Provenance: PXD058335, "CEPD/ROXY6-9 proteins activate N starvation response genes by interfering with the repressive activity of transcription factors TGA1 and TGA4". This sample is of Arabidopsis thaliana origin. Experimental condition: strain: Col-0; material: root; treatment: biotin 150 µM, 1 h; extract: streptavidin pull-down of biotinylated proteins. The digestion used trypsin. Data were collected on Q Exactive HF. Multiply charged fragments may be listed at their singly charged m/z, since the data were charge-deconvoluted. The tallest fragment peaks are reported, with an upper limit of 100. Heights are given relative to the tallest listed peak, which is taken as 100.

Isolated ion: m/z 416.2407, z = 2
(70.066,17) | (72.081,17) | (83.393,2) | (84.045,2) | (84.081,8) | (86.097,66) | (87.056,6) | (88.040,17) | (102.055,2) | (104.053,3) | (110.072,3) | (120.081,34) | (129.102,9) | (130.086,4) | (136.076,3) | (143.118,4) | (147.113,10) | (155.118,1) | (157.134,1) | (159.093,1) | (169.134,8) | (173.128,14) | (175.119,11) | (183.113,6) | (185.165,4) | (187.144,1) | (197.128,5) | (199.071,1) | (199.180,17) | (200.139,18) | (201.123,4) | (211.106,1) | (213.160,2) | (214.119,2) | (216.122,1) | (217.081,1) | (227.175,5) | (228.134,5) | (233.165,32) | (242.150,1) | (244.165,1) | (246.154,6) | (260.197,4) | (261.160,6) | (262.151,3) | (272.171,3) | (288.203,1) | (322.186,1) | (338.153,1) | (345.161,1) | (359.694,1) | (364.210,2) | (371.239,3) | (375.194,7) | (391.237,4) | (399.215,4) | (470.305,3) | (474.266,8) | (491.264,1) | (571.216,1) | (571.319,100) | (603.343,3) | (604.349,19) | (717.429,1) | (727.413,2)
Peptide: LFPVEAR
Match probability: 85%
Runners-up: NLNVMLK, 10%
Calculated mass: 830.4650 Da | Error: +2.2 ppm | Cleavages seen: 6 of 6 | Measured neutral mass: 830.467 Da | Order taken from the database: none
Fragment annotation under the best match: y1 = 175.119 | y2 = 246.154 | y3 = 375.194 | y4 = 474.266 | y5 = 571.319 | y6 2+ = 359.694 | b2 = 261.160 | a2 = 233.165 | internal PV-CO = 169.134 | internal PV = 197.128 | imm P = 70.066 | imm V = 72.081 | imm E-H2O = 84.045 | imm L/I = 86.097 | imm E = 102.055 | imm F = 120.081